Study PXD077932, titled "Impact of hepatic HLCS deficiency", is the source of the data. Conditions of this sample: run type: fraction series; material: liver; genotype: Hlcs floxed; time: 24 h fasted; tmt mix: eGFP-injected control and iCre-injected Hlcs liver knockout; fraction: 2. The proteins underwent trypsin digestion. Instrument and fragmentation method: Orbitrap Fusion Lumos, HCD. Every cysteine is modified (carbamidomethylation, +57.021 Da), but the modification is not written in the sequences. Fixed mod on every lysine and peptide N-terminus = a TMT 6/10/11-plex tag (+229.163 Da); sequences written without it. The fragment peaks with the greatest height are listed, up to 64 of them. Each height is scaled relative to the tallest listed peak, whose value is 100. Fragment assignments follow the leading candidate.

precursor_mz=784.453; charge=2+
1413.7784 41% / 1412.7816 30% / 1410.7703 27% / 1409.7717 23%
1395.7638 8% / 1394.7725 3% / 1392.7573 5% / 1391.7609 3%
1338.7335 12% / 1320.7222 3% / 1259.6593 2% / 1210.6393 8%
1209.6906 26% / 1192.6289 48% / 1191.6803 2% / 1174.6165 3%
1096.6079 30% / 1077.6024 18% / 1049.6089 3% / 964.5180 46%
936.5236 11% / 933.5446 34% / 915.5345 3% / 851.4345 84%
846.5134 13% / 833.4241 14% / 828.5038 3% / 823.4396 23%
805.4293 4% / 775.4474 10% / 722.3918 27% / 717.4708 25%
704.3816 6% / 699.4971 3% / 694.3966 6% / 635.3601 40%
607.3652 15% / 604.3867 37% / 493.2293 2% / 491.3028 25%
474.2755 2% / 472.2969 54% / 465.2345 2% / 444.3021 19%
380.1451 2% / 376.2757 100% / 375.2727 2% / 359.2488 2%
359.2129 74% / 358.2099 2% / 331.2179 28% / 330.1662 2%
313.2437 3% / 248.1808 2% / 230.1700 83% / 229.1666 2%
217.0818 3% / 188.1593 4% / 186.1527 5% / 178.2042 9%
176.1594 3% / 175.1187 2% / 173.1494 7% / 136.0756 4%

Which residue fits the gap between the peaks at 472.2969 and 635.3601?
The difference is 163.0632, which corresponds to tyrosine (Y), residue mass 163.0633.

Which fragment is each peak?
  376.2757 y1
  491.3028 y2
  604.3867 y3
  717.4708 y4
  846.5134 y5
  933.5446 y6
  1096.6079 y7
  1209.6906 y8
  359.2129 b1
  472.2969 b2
  635.3601 b3
  722.3918 b4
  851.4345 b5
  964.5180 b6
  1077.6024 b7
  1192.6289 b8
  359.2488 y1-NH3
  474.2755 y2-NH3
  828.5038 y5-H2O
  915.5345 y6-H2O
  1191.6803 y8-H2O
  704.3816 b4-H2O
  833.4241 b5-H2O
  1174.6165 b8-H2O
  331.2179 a1
  444.3021 a2
  607.3652 a3
  694.3966 a4
  823.4396 a5
  936.5236 a6
  1049.6089 a7
  775.4474 precursor-H2O++
  217.0818 internal SE
  330.1662 internal SEI
  380.1451 internal YSE
  493.2293 internal LYSE
  136.0756 imm Y
  230.1700 whole tag

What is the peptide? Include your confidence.
ELYSEILDK
P(correct): 0.99
Other contenders: -